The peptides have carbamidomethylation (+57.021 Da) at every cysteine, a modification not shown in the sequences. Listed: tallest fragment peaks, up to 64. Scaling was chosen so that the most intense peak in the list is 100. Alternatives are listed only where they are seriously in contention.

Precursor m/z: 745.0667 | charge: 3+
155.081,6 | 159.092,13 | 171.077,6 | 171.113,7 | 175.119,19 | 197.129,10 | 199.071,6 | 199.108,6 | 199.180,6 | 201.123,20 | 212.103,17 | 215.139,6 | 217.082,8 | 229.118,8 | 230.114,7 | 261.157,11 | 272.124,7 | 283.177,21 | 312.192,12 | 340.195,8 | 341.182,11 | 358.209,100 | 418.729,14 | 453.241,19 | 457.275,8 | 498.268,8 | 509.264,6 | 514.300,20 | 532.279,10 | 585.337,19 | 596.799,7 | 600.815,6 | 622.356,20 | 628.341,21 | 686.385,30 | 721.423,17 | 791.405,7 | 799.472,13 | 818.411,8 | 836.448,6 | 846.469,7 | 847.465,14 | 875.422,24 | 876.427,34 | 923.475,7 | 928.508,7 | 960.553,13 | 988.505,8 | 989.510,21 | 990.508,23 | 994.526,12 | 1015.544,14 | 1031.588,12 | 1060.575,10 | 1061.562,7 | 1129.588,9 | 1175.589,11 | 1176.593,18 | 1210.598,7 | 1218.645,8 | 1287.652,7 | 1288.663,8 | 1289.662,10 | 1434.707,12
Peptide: [Gln->pyro-Glu]-QIPGKPEIVDSASELTAGVPNK
Certainty: firm, 99%
Lower-ranked matches: none
Mods: cyclisation to pyroglutamate on the N-terminus
Elemental formula: C98H161N25O34
Precursor mass error: +6.5 ppm
Bonds covered: 13 of 21
Source protein: Advanced glycosylation end product-specific receptor (AGER, Q15109)
Protein positions: 119-140
Taxon: Homo sapiens
Residues the ladder does not order: I2-I8, S11-A12, N21-K22
Peak identities: 261.157 y(2)+, 358.209 y(3)+, 457.275 y(4)+, 514.300 y(5)+, 585.337 y(6)+, 686.385 y(7)+, 799.472 y(8)+, 928.508 y(9)+, 1015.544 y(10)+, 1288.663 y(13)+, 1061.562 y(21)++, 846.469 b(8)+, 1060.575 b(10)+, 1218.645 b(12)+, 1434.707 b(14)+, 341.182 y(3)-NH3+, 1129.588 b(11)-H2O+, 600.815 b(12)-H2O++, 1287.652 b(13)-H2O+, 197.129 a(2)+, 212.103 int TAG-H2O, 230.114 int TAG, 283.177 int PGK, 622.356 int PGKPEI, 1289.662 y(13)+ 13C

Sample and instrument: The sample was taken from Homo sapiens. Sample conditions: material: lung tissue; clinical group: adjacent non-malignant lung tissue; method: nanoLC-MS/MS, Q Exactive Plus, data-dependent, label-free. The method of fragmentation was HCD.